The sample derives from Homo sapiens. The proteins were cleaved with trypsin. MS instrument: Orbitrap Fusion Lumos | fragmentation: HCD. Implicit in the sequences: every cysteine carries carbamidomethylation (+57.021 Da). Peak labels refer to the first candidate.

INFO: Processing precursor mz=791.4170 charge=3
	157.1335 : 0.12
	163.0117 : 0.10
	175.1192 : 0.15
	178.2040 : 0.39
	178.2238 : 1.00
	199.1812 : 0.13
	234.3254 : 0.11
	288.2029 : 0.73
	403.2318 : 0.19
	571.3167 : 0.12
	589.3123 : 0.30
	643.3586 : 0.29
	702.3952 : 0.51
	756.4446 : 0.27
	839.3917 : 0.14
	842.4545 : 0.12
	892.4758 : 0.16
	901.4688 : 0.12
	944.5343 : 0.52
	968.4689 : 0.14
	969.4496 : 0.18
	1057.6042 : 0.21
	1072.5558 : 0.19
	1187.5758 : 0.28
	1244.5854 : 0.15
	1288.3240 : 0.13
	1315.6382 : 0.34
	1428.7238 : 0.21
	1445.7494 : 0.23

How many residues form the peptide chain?
Number of residues: 20.

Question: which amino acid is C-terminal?
Arginine (R).

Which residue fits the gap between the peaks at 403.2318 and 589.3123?
Measured gap 186.0805 versus residue mass 186.0793: a match to tryptophan (W).

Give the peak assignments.
y1 175.1192 | y2 288.2029 | y3 403.2318 | y4 589.3123 | b5 643.3586 | y5 702.3952 | b6 756.4446 | b16^2 892.4758 | y6 944.5343 | b10 1072.5558 | b11 1187.5758 | b12 1244.5854 | b13 1315.6382 | b14 1428.7238

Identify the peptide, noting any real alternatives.
REPFLLSGGDDGALK(+114.04)IWDLR
Confidence in the match: very high, 99%

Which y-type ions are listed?
y1, y2, y3, y4, y5 and y6.

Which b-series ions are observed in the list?
b5, b6, b10, b11, b12, b13, b14 and b16.

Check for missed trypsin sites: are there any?
Missed sites: 1, after R1.